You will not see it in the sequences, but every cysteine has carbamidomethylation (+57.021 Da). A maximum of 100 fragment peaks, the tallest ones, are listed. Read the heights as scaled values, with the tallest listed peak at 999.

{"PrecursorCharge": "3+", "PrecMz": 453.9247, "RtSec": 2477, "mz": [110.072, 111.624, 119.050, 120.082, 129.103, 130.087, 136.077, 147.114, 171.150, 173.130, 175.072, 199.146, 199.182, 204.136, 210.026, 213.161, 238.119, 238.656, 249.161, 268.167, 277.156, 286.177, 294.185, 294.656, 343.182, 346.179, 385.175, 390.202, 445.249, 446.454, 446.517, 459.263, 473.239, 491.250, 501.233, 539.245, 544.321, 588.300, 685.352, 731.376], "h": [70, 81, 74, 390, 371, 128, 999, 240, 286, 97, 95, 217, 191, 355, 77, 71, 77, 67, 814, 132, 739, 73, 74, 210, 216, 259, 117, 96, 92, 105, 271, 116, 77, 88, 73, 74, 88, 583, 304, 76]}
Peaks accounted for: 147.114 y(1)+ +K; 204.136 y(2)+ +G; 390.202 y(4)+ +GE; 491.250 y(5)+ +T; 588.300 y(6)+ +P; 294.656 y(6)++; 685.352 y(7)+ +P; 343.182 y(7)++; 277.156 b(2)+ +YI; 129.103 y(1)-H2O+; 130.087 y(1)-NH3+; 473.239 y(5)-H2O+; 544.321 b(5)-H2O+; 249.161 a(2)+; 171.150 VV-CO internal; 199.146 VV internal; 213.161 IV internal; 268.167 VVS-H2O internal; 286.177 VVS internal; 385.175 PTGE internal; 136.077 Imm-Y
Interpretation: YIVVSLPPTGEGK
Est. probability: 99%
Formula: C63H102N14O19
Precursor mass error: +5.7 ppm
Bonds covered: 7 of 12
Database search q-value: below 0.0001
Source protein: Transcription initiation factor TFIID subunit 6 (TAF6, P49848)
Protein's organism: Homo sapiens
Stretches of unproven order: Y1-I2, V3-L6, G10-E11

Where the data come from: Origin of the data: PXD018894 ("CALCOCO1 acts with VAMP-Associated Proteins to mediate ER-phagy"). Source species: Homo sapiens. Recorded for this sample: strain: Flp-In T-REx HEK293; material: cell lysate; genotype: stable expression of EGFP-CALCOCO1; treatment: bait: EGFP-CALCOCO1; extract: GFP immunoprecipitate. Digestion of the proteins employed trypsin. Fragmentation by HCD; spectra measured on Q Exactive.